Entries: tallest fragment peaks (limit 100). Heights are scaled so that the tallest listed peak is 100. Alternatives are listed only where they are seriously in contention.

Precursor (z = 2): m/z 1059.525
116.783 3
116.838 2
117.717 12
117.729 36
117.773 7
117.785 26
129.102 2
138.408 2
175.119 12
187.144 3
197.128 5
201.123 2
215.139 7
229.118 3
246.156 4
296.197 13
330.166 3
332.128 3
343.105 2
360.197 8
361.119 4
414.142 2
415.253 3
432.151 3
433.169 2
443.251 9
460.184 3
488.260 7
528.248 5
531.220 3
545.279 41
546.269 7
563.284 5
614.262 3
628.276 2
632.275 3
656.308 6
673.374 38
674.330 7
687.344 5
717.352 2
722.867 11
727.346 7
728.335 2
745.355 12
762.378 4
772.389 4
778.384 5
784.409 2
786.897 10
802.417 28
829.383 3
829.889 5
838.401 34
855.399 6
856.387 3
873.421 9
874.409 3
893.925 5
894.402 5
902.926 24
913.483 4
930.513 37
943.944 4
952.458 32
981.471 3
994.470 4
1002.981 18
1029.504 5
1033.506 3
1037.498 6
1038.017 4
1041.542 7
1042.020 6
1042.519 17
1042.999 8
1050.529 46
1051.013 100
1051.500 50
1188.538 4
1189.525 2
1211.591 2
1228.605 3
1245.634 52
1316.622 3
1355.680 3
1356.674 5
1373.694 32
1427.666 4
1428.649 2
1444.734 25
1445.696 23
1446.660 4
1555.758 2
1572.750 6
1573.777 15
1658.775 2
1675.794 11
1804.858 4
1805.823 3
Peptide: LTVECQAQWEKEKGQNAR
Conf.: 99%
PTMs: none
Chemical formula: C89H144N28O30S
Theoretical neutral mass: 2117.0324 Da
Intensity explained: 75%
Cleavages seen: 16 of 17
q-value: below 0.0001
Protein: Transcriptional regulator, TraR/DksA family (Amuc_0096, B2ULP7)
Organism: Akkermansia muciniphila
Precursor neutral mass: 2117.035 Da
Residues whose order the peaks leave open: W9-E10
Fragment ions:
y1 175.119
a2 187.144
b2-H2O 197.128
int(TV) 201.123
b2 215.139
int(VE) 229.118
y2 246.156
b3-H2O 296.197
int(TVE) 330.166
int(VEC) 332.128
int(ECQ-H2O) 343.105
y3 360.197
int(ECQ) 361.119
a4 415.253
b4 443.251
int(VECQ) 460.184
y4 488.260
b5-H2O 528.248
y5 545.279
b6-H2O 656.308
y6 673.374
y11(2+) 687.344
y12(2+) 722.867
b7-H2O 727.346
b7-NH3 728.335
b7 745.355
b13-H2O(2+) 778.384
y7-H2O 784.409
y13(2+) 786.897
y7 802.417
y14-NH3(2+) 829.889
y14(2+) 838.401
b8-H2O 855.399
b8-NH3 856.387
b8 873.421
y15-H2O(2+) 893.925
y15-NH3(2+) 894.402
y15(2+) 902.926
y8-NH3 913.483
y8 930.513
y16-NH3(2+) 943.944
y16(2+) 952.458
y17-NH3(2+) 994.470
y17(2+) 1002.981
y9-H2O 1041.542
y9-NH3 1042.519
parent-H2O(2+) 1050.529
parent-NH3(2+) 1051.013
b10 1188.538
y10-NH3 1228.605
y10 1245.634
b11 1316.622
y11-H2O 1355.680
y11-NH3 1356.674
y11 1373.694
b12-H2O 1427.666
b12-NH3 1428.649
y12 1444.734
b13-H2O 1555.758
b13 1573.777
y14-NH3 1658.775
y14 1675.794
y15 1804.858

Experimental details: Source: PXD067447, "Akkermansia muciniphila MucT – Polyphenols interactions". Taxon: Akkermansia muciniphila ATCC BAA-835. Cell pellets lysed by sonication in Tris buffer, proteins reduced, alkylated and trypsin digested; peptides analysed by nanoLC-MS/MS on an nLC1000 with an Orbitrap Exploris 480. Recorded for this sample: strain: MucT (ATCC BAA-835); material: cells; medium: basal medium; treatment: vehicle control; time: 21 h. The digesting enzyme was trypsin. Instrument: Orbitrap Exploris 480; fragmentation: HCD.